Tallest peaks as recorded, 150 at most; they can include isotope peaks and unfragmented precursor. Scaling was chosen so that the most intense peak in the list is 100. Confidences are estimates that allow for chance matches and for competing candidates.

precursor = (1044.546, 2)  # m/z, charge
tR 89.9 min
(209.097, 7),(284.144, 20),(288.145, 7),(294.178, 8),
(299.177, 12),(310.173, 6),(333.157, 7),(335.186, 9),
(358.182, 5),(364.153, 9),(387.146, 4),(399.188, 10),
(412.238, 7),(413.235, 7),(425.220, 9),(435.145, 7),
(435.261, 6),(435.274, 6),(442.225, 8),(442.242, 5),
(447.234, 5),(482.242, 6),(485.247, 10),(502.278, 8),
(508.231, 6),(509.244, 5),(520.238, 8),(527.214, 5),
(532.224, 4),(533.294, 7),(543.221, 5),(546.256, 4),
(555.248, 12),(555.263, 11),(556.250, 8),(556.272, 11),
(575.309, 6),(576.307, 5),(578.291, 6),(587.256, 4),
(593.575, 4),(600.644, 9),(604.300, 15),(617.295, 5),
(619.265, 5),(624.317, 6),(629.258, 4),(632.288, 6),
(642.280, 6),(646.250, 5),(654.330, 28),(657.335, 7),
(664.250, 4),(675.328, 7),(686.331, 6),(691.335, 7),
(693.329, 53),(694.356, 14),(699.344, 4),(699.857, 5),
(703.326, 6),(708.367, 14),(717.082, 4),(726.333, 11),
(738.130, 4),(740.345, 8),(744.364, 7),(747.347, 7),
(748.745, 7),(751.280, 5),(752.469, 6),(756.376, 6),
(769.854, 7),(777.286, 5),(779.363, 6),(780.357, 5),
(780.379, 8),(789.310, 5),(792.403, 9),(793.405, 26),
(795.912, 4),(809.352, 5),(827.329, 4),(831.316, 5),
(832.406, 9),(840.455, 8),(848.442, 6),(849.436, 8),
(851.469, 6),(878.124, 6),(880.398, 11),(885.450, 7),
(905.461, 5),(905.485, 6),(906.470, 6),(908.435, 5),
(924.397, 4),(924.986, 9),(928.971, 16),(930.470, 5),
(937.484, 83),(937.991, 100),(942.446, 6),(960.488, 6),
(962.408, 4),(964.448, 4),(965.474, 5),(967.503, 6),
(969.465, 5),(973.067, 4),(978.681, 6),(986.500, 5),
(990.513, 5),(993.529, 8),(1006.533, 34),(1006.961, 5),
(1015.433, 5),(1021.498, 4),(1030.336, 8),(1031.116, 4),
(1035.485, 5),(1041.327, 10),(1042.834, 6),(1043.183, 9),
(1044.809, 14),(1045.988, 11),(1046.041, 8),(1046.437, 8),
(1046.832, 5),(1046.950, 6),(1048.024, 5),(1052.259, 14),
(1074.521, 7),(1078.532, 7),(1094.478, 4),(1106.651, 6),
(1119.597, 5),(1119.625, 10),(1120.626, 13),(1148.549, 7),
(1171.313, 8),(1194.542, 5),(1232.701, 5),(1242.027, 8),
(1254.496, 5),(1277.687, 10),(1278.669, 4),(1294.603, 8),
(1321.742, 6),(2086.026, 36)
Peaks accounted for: y4 (546.256) | y5 (693.329) | y6 (792.403) | y7 (905.485) | y8 (1006.533) | y9 (1119.625) | y10 (1232.701) | y16++ (937.484) | b5 (555.263) | b6 (654.330) | b9 (969.465) | y5-H2O (675.328) | y16-NH3++ (928.971) | b12-H2O (1278.669) | y16++ iso1 (937.991) | y9 iso1 (1120.626)
Shortlist:
1. DVPWGVDSLITLVFQDQR - 90%
Modifications: none; Molecular formula: C95H146N24O29; Theoretical neutral mass: 2087.0688 Da; Share of listed intensity explained: 29%; Bonds covered: 10 of 17; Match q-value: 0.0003; Order not shown by the fragments: D1-V2, P3-G5, D7-S8, Q15-R18

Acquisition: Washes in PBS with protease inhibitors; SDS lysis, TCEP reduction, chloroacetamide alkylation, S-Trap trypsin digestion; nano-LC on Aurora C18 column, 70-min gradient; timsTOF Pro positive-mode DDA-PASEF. Sample conditions: extract: PBS wash with protease inhibitors. Proteolytic enzyme: trypsin. Instrument for these spectra: timsTOF Pro.